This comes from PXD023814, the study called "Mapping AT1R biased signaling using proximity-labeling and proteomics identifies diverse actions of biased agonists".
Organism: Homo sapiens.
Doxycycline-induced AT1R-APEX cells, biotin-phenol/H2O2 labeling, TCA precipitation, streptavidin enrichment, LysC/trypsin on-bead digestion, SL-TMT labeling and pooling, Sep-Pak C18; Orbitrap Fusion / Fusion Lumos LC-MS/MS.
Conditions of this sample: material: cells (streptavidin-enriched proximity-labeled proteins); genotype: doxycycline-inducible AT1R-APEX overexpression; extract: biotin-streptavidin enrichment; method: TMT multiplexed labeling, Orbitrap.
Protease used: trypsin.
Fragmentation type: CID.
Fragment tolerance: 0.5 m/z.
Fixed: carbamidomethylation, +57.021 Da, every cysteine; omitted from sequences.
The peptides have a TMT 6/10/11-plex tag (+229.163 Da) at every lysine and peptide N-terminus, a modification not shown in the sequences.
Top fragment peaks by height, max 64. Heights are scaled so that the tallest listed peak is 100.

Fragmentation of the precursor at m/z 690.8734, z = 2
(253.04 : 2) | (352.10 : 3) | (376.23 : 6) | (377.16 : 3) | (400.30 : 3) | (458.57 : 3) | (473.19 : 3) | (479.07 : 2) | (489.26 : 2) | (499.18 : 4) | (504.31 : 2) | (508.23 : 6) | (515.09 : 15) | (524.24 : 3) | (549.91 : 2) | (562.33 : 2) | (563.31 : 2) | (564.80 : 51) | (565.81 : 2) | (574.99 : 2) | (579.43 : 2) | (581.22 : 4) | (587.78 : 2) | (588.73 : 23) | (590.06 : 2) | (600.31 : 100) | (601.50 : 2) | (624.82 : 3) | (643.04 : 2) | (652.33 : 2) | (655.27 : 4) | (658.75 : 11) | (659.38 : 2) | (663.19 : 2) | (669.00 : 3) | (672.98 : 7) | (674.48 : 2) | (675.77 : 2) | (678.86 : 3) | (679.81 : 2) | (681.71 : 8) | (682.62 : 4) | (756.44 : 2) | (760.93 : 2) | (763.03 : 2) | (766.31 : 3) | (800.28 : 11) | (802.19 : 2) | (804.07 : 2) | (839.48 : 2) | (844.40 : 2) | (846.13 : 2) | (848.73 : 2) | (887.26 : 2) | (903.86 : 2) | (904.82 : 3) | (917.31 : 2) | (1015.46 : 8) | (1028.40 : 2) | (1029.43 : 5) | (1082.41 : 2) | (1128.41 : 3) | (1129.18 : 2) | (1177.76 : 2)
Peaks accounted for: y2 = 253.04, b1 = 377.16, b2 = 524.24, y5 = 581.22, b4 = 800.28, b6 = 1015.46
Sequence: FFYISQLAY (prob. 85%)
Modified residues: only the fixed ones
Molecular formula: C67[13C]4H98N11[15N]O16
Monoisotopic mass: 1379.7328 Da
Precursor mass error: -0.4 ppm
Backbone bonds with an ion: 5 of 8
Measured neutral mass: 1379.732 Da
Order taken from the database: Y3-I4, S5-Q6, A8-Y9